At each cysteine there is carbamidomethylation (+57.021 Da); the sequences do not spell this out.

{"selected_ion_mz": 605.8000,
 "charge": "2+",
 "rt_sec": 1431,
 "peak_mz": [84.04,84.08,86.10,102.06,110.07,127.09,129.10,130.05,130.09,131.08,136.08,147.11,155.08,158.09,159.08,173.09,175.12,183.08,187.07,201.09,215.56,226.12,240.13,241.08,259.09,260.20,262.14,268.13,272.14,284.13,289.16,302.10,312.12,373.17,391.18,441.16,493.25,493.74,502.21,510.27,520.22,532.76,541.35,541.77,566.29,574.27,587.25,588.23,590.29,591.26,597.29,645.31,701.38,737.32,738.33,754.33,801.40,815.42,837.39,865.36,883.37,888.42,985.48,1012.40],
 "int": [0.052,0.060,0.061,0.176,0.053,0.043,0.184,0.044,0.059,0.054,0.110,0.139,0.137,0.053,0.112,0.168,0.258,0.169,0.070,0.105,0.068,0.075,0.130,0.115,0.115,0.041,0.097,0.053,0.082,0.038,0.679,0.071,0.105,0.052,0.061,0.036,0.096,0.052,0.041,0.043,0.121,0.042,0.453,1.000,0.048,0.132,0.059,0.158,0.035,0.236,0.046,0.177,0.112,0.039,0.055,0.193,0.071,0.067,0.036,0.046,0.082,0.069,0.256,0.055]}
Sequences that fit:
1. AGPPSGVAGGGGGGGR, 0.99
Mods: none
Monoisotopic mass: 1209.5850 Da
Precursor mass error: +0.3 ppm
Matched intensity: 40%
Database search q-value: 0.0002
Protein: Zn(2)-C6 fungal-type domain-containing protein (Esi_0056_0084, D8LPZ9)
Location: 196-211
Species: Ectocarpus siliculosus
Observed mass: 1209.585 Da
Explained peaks:
158.09 y1-NH3
175.12 y1
226.12 b3
272.14 y3-NH3
289.16 y3
493.25 y13++
532.76 y14-H2O++
541.77 y14++
566.29 b7
574.27 y8
597.29 p-NH3++
645.31 y9
801.40 y11
888.42 y12
985.48 y13
Likely interfering peptide: EAEEYAEEDK/2 at m/z 606.75, with y1 147.11, b2 201.09, y2 262.14, y3 391.18, y4 520.22, y5 591.26, y6 754.33, y7 883.37, y8 1012.40

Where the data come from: Sampled organism(s): Ectocarpus siliculosus. Conditions of this sample: strain: Ec32; material: histones from isolated nuclei; extract: acid-extracted histones, SDS-PAGE gel band, protease digest. Digested with trypsin. Mass spectrometer: Q Exactive HF-X. Fragmentation method: HCD.